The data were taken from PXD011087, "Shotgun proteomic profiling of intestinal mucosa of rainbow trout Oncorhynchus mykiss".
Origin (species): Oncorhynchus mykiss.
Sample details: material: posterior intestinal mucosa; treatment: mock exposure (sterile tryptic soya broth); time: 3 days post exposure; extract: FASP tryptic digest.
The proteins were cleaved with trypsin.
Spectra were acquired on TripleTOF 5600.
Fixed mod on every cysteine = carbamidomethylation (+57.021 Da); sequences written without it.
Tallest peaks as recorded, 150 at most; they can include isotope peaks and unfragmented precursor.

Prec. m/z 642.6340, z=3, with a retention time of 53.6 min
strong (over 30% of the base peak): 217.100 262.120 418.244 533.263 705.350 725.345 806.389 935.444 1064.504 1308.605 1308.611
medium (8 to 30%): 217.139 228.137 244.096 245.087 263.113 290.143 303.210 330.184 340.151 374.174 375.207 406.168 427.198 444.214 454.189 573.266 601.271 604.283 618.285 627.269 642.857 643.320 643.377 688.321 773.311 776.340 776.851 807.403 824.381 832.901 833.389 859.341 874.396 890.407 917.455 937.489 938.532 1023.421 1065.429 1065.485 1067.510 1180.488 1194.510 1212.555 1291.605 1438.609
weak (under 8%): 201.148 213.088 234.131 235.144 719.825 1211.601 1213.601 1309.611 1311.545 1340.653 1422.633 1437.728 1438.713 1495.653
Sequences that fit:
1. FNLNEPFEETTADDRK 99%
Mods: none; Formula: C83H124N22O31; Calculated mass: 1924.8803 Da; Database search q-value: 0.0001; Measured neutral mass: 1924.880 Da
Interpreted peaks: y11 at 1308.605, b2 at 262.120, y8 at 935.444, y7 at 806.389, y6 at 705.350, y3 at 418.244, y4 at 533.263, y9 at 1064.504, y13^2 at 776.340, y14^2 at 832.901, EPF internal at 374.174, y6-NH3 at 688.321, b3 at 375.207, b5 at 618.285, y11-NH3 at 1291.605, b5-NH3 at 601.271, y2 at 303.210, y14-NH3^2 at 824.381, b15^2 at 890.407, y10-NH3 at 1194.510, y11 M+1 at 1309.611